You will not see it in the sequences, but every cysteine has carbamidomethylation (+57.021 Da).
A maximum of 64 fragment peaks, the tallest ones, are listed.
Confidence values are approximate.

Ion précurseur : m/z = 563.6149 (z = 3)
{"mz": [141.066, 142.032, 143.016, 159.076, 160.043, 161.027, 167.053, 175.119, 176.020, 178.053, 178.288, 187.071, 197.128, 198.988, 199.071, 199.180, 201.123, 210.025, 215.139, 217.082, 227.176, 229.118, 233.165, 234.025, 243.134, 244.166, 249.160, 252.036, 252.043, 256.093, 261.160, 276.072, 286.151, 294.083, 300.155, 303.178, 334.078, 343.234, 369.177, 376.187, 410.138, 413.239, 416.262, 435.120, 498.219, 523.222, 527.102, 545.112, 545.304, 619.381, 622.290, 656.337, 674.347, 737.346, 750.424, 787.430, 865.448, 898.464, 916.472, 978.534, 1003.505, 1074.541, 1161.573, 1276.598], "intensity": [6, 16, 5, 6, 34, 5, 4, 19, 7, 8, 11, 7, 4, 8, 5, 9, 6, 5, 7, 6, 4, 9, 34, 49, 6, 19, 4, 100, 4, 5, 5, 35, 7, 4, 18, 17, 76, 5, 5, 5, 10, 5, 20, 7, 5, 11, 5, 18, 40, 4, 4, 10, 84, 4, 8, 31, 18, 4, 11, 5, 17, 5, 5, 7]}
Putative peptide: ADIIDSASEIEELQR
Est. probability: 0.50
Other possibilities: ADLIDSASEIEELQR (0.50)
Peak assignments under the best match: {"159.076": "a_2", "175.119": "y_1", "187.071": "b_2", "286.151": "y_2-NH3", "300.155": "b_3", "303.178": "y_2", "413.239": "b_4", "416.262": "y_3", "545.304": "y_4", "656.337": "y_5-H2O", "674.347": "y_5", "787.430": "y_6", "898.464": "y_7-H2O", "916.472": "y_7", "1003.505": "y_8", "1074.541": "y_9", "1161.573": "y_10", "1276.598": "y_11"}

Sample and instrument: Taxonomy: Escherichia coli. Recorded for this sample: run type: fraction series; strain: K12; material: affinity pull-down eluate from cell lysate; genotype: SPA-tagged rpoB; treatment: anti-FLAG pull-down, bait RpoB; extract: sulfo-SDA crosslinked tryptic peptides, peptide size exclusion fraction; fraction: SEC fraction 10. The enzyme used for digestion was trypsin. Instrument of acquisition: Orbitrap Fusion Lumos.